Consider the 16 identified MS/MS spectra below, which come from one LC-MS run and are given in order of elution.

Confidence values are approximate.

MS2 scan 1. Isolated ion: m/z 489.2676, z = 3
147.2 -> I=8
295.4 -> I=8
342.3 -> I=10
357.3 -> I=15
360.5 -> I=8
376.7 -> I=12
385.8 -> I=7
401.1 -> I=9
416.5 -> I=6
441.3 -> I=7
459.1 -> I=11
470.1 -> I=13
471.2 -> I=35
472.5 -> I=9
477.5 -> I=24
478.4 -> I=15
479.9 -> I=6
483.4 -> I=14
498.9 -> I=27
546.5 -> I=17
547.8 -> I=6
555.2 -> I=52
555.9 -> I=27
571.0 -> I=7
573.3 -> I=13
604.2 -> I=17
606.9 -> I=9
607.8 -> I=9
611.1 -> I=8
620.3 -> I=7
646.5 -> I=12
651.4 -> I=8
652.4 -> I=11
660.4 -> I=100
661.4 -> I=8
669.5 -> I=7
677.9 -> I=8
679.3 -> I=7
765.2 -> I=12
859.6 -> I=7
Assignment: RASGSNQSAHLPLK
Match confidence: high
Modified residues: none | Bonds covered: 10 of 13 | From protein: Protein translocase subunit SecY (secY, A0A2T5IP83) | Location: 248-261 | Order not shown by the fragments: R1-A2, S3-G4, S8-A9
Peak assignments: 660.4 b13++ | 555.2 b11++ | 498.9 b10++ | 604.2 b12++ | 357.3 y3+ | 483.4 parent-H2O+++ | 470.1 y4+ | 573.3 b6+ | 765.2 y7+ | 646.5 y13-H2O++ | 459.1 b5+ | 342.3 b7-H2O++ | 651.4 b13-H2O++ | 147.2 y1+ | 385.8 b8-H2O++ | 441.3 b5-H2O+ | 620.3 y12++ | 859.6 b9+ | 547.8 y10++

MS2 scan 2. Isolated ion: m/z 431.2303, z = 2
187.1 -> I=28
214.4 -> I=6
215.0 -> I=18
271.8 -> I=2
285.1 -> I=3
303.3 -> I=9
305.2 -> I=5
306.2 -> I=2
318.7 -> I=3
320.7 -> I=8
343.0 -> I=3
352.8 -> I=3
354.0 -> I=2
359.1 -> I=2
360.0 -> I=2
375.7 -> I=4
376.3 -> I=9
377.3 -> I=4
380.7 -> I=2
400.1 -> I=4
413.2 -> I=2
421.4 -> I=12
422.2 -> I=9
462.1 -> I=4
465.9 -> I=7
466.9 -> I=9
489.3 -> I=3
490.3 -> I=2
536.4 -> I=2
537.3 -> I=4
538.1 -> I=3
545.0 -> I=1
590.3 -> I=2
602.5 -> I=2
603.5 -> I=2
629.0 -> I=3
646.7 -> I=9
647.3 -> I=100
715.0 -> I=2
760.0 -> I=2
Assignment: TLGQSPMK
Match confidence: high
Modified residues: none | Bonds covered: 2 of 7 | From protein: Oligopeptide transport system permease protein (C8U37_10836, A0A2T5IKX8) | Location: 246-253 | Order not shown by the fragments: T1-L2, G3-Q4, S5-K8
Peak assignments: 647.3 y6+ | 187.1 a2+ | 215.0 b2+ | 462.1 y4+ | 400.1 b4+

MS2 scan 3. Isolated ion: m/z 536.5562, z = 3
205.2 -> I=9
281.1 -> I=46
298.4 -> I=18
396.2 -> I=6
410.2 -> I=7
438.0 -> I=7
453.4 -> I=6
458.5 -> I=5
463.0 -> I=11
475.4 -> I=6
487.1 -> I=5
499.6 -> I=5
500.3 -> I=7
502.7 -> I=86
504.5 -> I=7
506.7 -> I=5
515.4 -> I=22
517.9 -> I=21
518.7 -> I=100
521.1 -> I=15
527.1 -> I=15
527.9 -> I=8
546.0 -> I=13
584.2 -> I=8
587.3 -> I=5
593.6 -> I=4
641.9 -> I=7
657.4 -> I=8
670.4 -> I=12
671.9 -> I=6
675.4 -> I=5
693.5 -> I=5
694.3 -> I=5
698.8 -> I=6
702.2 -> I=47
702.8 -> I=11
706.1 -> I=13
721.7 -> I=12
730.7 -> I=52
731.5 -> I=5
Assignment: FGGC(cam)M(ox)HINEPNC(cam)R
Match confidence: high
Modified residues: carbamidomethylation on C4, oxidation on M5 and carbamidomethylation on C12 | Bonds covered: 7 of 12 | From protein: Small ribosomal subunit biogenesis GTPase RsgA (rsgA, A0A2T5IRG3) | Location: 250-262 | Order not shown by the fragments: G3-C4, M5-H6, P10-R13
Peak assignments: 730.7 y12++ | 702.2 y11++ | 546.0 y4+ | 706.1 b6+ | 721.7 y12-H2O++ | 205.2 b2+ | 410.2 b7++ | 675.4 y5+ | 593.6 y9++

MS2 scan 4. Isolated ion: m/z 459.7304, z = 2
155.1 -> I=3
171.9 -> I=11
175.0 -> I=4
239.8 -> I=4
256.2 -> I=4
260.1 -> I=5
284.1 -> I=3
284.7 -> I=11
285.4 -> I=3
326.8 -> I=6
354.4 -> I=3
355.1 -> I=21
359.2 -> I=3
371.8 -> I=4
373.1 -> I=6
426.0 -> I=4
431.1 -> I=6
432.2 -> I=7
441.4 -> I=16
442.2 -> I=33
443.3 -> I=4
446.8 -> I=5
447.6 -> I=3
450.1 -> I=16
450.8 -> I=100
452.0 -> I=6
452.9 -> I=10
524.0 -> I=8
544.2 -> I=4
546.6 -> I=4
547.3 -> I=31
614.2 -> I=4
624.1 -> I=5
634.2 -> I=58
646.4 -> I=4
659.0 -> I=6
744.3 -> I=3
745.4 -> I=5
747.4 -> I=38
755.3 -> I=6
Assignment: GNLSDGDLK
Match confidence: high
Modified residues: none | Bonds covered: 6 of 8 | From protein: Beta-ketoacyl-[acyl-carrier-protein] synthase III (fabH, A0A2T5IKG6) | Location: 238-246 | Order not shown by the fragments: G1-N2, L8-K9
Peak assignments: 450.8 parent-H2O++ | 634.2 y6+ | 747.4 y7+ | 547.3 y5+ | 355.1 b4-NH3+ | 171.9 b2+ | 284.7 b3+ | 432.2 y4+ | 755.3 b8-NH3+ | 659.0 b7+ | 260.1 y2+ | 544.2 b6+ | 155.1 b2-NH3+

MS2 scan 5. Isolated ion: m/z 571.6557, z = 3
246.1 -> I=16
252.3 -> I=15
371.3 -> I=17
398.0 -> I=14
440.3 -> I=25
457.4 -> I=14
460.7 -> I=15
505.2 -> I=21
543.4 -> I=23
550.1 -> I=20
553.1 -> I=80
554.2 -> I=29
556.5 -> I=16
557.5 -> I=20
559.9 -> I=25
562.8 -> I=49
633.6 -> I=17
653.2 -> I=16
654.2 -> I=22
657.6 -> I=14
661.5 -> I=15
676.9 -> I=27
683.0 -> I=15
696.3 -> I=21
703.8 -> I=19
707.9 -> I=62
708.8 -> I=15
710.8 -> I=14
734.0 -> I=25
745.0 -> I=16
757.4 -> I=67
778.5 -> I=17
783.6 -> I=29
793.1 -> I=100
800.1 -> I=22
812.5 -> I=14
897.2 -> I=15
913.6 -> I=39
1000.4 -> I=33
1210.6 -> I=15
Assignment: KAVTVDVSPLAEKEAR
Match confidence: high
Modified residues: none | Bonds covered: 9 of 15 | From protein: DNA polymerase III subunit delta (C8U37_101237, A0A2T5IRG4) | Location: 138-153 | Order not shown by the fragments: V5-D6, P9-E12, K13-E14, A15-R16
Peak assignments: 793.1 y15++ | 757.4 y14++ | 707.9 y13++ | 913.6 y8+ | 1000.4 y9+ | 440.3 b9-H2O++ | 550.1 y10++ | 246.1 y2+ | 1210.6 b12+ | 252.3 y4++ | 657.6 y12++ | 457.4 y8++

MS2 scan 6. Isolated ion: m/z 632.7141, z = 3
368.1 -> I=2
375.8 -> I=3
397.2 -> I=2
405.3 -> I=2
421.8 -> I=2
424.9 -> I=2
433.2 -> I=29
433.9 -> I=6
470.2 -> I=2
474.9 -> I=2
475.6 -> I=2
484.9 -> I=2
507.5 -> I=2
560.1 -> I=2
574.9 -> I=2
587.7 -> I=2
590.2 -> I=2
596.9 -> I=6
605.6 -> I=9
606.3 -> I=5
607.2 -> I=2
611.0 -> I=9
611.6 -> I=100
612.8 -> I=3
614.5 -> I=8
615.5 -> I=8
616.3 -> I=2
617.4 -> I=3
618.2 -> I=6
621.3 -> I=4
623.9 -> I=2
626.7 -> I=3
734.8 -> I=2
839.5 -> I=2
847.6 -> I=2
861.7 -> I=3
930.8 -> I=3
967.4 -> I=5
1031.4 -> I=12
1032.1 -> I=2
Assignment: RLRPVKDTPIIIM(ox)TAR
Match confidence: fairly high
Modified residues: oxidation on M13 | Bonds covered: 2 of 15 | From protein: DNA-binding response OmpR family regulator (C8U37_10722, A0A2T5ILF3) | Location: 71-86 | Order not shown by the fragments: R1-K6, T8-R16
Peak assignments: 433.2 b7++ | 1031.4 y9+ | 375.8 b6++

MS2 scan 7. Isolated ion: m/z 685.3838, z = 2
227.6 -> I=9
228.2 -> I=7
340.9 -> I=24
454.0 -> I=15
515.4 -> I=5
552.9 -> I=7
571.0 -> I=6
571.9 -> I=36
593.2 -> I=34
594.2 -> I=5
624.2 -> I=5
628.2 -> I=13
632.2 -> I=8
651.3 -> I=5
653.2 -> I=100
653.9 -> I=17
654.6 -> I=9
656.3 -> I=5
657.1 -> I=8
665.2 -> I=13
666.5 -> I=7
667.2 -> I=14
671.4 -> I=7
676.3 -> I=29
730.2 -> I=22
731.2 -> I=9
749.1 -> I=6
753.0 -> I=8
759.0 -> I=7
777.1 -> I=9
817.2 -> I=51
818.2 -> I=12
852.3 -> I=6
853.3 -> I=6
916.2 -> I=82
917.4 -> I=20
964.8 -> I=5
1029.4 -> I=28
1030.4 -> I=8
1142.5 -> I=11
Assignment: NILIVSHGM(ox)TIR
Match confidence: high
Modified residues: oxidation on M9 | Bonds covered: 7 of 11 | From protein: Putative phosphoglycerate mutase (C8U37_105174, A0A2T5IN77) | Location: 169-180 | Order not shown by the fragments: G8-R12
Peak assignments: 916.2 y8+ | 817.2 y7+ | 571.9 y10++ | 593.2 y5+ | 676.3 parent-H2O++ | 1029.4 y9+ | 340.9 b3+ | 730.2 y6+ | 454.0 b4+ | 628.2 y11++ | 818.2 y7+ 13C | 1142.5 y10+ | 731.2 y6+ 13C | 777.1 b7+ | 1030.4 y9+ 13C | 552.9 b5+ | 228.2 b2+ | 515.4 y9++ | 594.2 y5+ 13C

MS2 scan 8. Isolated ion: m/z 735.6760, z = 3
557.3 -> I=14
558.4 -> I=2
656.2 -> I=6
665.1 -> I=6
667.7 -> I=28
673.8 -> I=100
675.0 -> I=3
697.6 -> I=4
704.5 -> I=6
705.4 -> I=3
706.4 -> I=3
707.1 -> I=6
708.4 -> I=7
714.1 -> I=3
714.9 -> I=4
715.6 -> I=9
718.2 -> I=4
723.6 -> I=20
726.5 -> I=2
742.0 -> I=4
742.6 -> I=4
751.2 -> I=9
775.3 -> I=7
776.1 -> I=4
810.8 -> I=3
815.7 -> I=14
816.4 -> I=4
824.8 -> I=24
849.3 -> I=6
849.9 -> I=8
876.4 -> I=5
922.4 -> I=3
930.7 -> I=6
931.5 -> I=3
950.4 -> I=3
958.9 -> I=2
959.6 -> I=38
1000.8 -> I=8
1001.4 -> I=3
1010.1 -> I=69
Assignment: SVTGYM(ox)M(ox)GEHGFTAFPVVSR
Match confidence: high
Modified residues: oxidation on M6 and oxidation on M7 | Bonds covered: 7 of 19 | From protein: L-lactate dehydrogenase (C8U37_104131, A0A2T5INU9) | Location: 175-194 | Order not shown by the fragments: S1-V2, G4-Y5, M6-F12, P16-R20
Peak assignments: 673.8 y12++ or y18+++ | 1010.1 y18++ | 959.6 y17++ | 667.7 y18-H2O+++ | 824.8 b15++ | 815.7 b15-H2O++ | 557.3 y5+ | 715.6 b13++ | 751.2 b14++ | 775.3 y7+ | 704.5 y6+ | 849.3 y15++ | 876.4 y8+ | 705.4 y6+ 13C | 558.4 y5+ 13C

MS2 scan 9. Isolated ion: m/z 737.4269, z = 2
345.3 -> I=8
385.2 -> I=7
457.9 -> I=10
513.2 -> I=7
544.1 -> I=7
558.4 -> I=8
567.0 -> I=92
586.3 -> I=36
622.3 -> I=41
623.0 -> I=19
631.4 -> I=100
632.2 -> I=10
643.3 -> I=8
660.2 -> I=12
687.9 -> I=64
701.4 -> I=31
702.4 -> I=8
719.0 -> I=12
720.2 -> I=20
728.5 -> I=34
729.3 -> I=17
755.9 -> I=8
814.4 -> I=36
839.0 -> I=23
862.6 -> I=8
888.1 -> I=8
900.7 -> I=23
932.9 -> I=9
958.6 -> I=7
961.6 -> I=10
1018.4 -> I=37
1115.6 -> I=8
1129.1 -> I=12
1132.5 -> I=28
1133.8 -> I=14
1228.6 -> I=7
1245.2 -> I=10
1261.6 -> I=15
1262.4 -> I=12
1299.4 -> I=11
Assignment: VLENGFIDKIVAR
Match confidence: high
Modified residues: none | Bonds covered: 9 of 12 | From protein: Acetyl-coenzyme A carboxylase carboxyl transferase subunit beta (accD, A0A2T5IKG7) | Location: 255-267 | Order not shown by the fragments: K9-V11, A12-R13
Peak assignments: 631.4 y11++ | 567.0 y10++ | 687.9 y12++ | 622.3 y11-H2O++ | 1018.4 y9+ | 586.3 y5+ | 814.4 y7+ | 728.5 parent-H2O++ | 701.4 y6+ | 1132.5 y10+ | 1261.6 y11+ | 1262.4 y11+ 13C | 660.2 b6+ | 961.6 y8+ | 702.4 y6+ 13C | 643.3 b6-NH3+ | 1228.6 b11+ | 513.2 b5+

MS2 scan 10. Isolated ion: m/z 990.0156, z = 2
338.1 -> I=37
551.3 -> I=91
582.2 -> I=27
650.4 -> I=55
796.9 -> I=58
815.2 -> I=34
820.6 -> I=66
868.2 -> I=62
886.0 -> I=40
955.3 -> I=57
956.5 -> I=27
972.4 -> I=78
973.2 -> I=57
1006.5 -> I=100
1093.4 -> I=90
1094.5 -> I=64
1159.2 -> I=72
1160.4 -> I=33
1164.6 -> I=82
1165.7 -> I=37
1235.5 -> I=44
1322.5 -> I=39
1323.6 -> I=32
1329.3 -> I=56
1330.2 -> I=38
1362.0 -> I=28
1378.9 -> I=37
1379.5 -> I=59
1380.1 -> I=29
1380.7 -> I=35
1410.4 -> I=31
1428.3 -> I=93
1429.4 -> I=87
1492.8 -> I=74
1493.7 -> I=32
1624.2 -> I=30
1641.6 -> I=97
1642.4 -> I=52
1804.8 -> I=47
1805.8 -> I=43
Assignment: SGQTLLGSAASGEGLVNVYR
Match confidence: high
Modified residues: none | Bonds covered: 12 of 19 | From protein: Uncharacterized protein (AIM24 family) (C8U37_11827, A0A2T5IEH8) | Location: 222-241 | Order not shown by the fragments: S1-L5, G12-E13, G14-L15, N17-V18
Peak assignments: 1006.5 y9+ | 1641.6 b18+ | 551.3 y4+ | 1093.4 y10+ | 1164.6 y11+ | 1492.8 y15+ | 820.6 y7+ | 1094.5 y10+ 13C | 1379.5 y14+ | 955.3 b11-H2O+ | 650.4 y5+ | 1642.4 b18+ 13C | 1804.8 b19+ | 1235.5 y12+ | 1805.8 b19+ 13C | 1322.5 y13+ | 338.1 y2+ | 1165.7 y11+ 13C | 815.2 b9+ | 1493.7 y15+ 13C | 1323.6 y13+ 13C | 582.2 b6-H2O+ | 956.5 b11-H2O+ 13C

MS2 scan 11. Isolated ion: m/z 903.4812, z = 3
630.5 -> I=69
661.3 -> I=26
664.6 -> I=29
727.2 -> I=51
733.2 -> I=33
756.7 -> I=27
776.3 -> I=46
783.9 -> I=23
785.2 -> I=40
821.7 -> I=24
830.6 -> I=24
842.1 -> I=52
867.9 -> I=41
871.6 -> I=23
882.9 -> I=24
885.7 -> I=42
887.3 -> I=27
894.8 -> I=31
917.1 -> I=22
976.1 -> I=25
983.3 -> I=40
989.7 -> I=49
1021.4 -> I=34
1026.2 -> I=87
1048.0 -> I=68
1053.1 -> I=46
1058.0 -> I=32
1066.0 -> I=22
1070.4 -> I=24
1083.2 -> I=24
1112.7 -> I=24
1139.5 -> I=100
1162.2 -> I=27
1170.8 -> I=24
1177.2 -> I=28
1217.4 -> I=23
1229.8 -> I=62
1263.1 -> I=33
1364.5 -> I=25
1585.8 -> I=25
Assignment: LATEDNVVAILGPATTGAANAQSPAVTR
Match confidence: fairly high
Modified residues: none | Bonds covered: 11 of 27 | From protein: Amino acid/amide ABC transporter substrate-binding protein (HAAT family) (C8U37_106109, A0A2T5IMD8) | Location: 92-119 | Order not shown by the fragments: L1-A2, T3-V7, V8-I10, P13-A14, G17-A21, Q22-S23, P24-V26, T27-R28
Peak assignments: 1139.5 b11+ | 1026.2 b10+ | 842.1 b8+ or y18++ | 983.3 y21++ | 785.2 y17++ | 733.2 b15++ | 1263.1 y26++ | 756.7 y16++ | 976.1 b21++ | 1364.5 b14+ | 1083.2 b23++ | 1217.4 b26++ | 783.9 b16++

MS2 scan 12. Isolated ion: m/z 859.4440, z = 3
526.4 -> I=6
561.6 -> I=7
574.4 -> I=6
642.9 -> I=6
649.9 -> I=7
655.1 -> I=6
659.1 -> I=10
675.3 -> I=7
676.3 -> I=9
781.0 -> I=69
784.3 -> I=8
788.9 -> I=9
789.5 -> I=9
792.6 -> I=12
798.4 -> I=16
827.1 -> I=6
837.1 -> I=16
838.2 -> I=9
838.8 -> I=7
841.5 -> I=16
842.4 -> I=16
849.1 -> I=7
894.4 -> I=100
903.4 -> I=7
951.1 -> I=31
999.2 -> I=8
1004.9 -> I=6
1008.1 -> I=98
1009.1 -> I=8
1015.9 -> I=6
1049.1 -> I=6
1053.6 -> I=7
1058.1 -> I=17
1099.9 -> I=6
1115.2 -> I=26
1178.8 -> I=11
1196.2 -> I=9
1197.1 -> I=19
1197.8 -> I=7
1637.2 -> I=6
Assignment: ALYDVNLNIPDGSYTALIGHTGSGK
Match confidence: fairly high
Modified residues: none | Bonds covered: 7 of 24 | From protein: Energy-coupling factor transporter ATP-binding protein EcfA2 (C8U37_1142, A0A2T5IHF2) | Location: 22-46 | Order not shown by the fragments: A1-L2, Y3-V5, P10-D11, G12-K25
Peak assignments: 894.4 y18++ | 1008.1 y20++ | 781.0 y16++ | 951.1 y19++ | 1115.2 y22++ or b21++ | 798.4 y23+++ | 789.5 b7+ | 676.3 b6+ | 999.2 y20-H2O++ | 903.4 b8+ | 675.3 y14++

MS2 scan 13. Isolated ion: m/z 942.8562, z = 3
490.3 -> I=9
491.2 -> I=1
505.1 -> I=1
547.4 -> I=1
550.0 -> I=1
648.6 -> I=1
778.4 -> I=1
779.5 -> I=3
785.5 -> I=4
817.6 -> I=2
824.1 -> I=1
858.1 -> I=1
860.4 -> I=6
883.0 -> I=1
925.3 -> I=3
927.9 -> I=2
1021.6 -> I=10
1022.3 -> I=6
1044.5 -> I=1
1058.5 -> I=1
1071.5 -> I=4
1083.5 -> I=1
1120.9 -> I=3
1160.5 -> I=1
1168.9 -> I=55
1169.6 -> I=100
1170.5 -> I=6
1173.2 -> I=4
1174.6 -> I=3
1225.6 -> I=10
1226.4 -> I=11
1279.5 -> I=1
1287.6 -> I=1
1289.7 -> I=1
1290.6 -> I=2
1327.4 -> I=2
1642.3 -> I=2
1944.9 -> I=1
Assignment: TFKLPVVPANMQTILDEELAEKLAR
Match confidence: fairly high
Modified residues: none | Bonds covered: 6 of 24 | From protein: GMP reductase (guaC, A0A2T5IK28) | Location: 34-58 | Order not shown by the fragments: T1-F2, K3-L4, A9-R25
Peak assignments: 1169.6 y21++ | 1225.6 y22++ or b22-H2O++ | 1021.6 y18++ | 490.3 b4+ | 860.4 y23+++ | 1071.5 y19++ | 785.5 b7+ | 1120.9 y20++ | 1944.9 y17+ | 491.2 b4+ 13C

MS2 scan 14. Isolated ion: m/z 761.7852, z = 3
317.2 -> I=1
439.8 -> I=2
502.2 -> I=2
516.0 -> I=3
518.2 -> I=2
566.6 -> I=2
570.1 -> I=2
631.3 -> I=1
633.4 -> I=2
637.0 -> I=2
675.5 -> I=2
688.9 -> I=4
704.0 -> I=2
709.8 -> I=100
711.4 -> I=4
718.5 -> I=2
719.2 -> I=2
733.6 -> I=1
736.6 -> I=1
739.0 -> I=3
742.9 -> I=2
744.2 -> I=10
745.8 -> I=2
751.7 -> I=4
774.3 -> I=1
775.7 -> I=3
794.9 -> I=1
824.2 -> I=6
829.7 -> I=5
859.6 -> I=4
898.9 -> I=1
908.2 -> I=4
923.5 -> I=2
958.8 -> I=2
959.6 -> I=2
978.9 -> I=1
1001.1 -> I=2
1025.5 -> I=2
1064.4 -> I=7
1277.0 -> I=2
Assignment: GVPIAQAVATYLNVPFVIVRR
Match confidence: fairly high
Modified residues: none | Bonds covered: 6 of 20 | From protein: Purine operon repressor PurR (C8U37_10353, A0A2T5IPD0) | Location: 141-161 | Order not shown by the fragments: G1-V2, P3-I4, V8-T10, Y11-R21
Peak assignments: 709.8 y19+++ | 1064.4 y19++ | 824.2 y14++ | 859.6 y15++ | 908.2 b10+ | 958.8 y17++ | 637.0 b7+ | 923.5 y16++

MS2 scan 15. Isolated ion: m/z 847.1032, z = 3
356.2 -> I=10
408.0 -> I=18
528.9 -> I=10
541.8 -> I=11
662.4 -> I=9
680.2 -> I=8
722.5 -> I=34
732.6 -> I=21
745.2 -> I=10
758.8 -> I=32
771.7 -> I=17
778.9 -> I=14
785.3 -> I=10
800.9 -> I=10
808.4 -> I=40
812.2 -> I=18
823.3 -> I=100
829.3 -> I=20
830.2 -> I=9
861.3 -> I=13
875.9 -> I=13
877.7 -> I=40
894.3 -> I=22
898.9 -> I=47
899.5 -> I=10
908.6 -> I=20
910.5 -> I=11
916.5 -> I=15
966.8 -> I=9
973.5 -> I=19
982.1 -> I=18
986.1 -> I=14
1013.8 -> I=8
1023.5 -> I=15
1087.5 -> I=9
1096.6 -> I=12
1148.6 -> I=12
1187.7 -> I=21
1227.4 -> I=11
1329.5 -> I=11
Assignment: INTTFFGIEPDQFLMPEIIEGK
Match confidence: fairly high
Modified residues: none | Bonds covered: 5 of 21 | From protein: Putative hemin transport system permease protein HrtB (C8U37_1076, A0A2T5ILE9) | Location: 105-126 | Order not shown by the fragments: I1-F6, G7-I8, P10-L14, P16-K22
Peak assignments: 823.3 y14++ | 877.7 b15++ | 758.8 y13++ | 894.3 b8+ | 908.6 y16++ | 982.1 y17++ or b17-H2O++ | 812.2 b14++ | 1023.5 b9+ | 916.5 y8+ | 899.5 y16-H2O++ or y8-NH3+ | 785.3 y7+

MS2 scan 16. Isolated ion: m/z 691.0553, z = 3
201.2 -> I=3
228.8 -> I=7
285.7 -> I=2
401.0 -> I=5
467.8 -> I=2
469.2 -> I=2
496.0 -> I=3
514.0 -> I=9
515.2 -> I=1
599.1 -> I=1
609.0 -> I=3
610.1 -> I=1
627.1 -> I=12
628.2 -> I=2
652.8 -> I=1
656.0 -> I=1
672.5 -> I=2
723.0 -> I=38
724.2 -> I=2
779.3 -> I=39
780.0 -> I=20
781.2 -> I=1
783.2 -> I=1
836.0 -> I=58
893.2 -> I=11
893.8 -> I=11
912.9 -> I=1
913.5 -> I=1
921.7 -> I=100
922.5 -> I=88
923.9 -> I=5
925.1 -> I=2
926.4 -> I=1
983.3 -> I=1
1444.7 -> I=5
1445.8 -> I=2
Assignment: DLGDLIPVYVEVLDRLNK
Match confidence: fairly high
Modified residues: none | Bonds covered: 5 of 17 | From protein: Phosphoribosylaminoimidazole-succinocarboxamide synthase (purC, A0A2T5IIL1) | Location: 218-235 | Order not shown by the fragments: D1-L2, P7-K18
Peak assignments: 921.7 y16++ | 836.0 y14++ | 779.3 y13++ | 723.0 y12++ | 627.1 b6+ | 893.8 y15++ | 514.0 b5+ | 228.8 b2+ | 401.0 b4+ | 1444.7 y12+ | 496.0 b5-H2O+ | 285.7 b3+ | 628.2 b6+ 13C | 1445.8 y12+ 13C

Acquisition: Taxonomy: Trichococcus patagoniensis. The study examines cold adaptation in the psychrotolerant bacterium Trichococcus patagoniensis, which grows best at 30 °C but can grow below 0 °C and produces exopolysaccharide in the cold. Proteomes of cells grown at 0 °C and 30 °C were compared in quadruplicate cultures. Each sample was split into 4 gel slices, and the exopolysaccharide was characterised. Recorded for this sample: strain: DSM 18806T; material: cells; treatment: growth at 30 °C; extract: French press lysate, in-gel tryptic digest; fraction: gel slice c. Proteolysis: trypsin. Spectra were recorded on LTQ Orbitrap using CID fragmentation. Expect fragment mass errors of up to 0.5 m/z.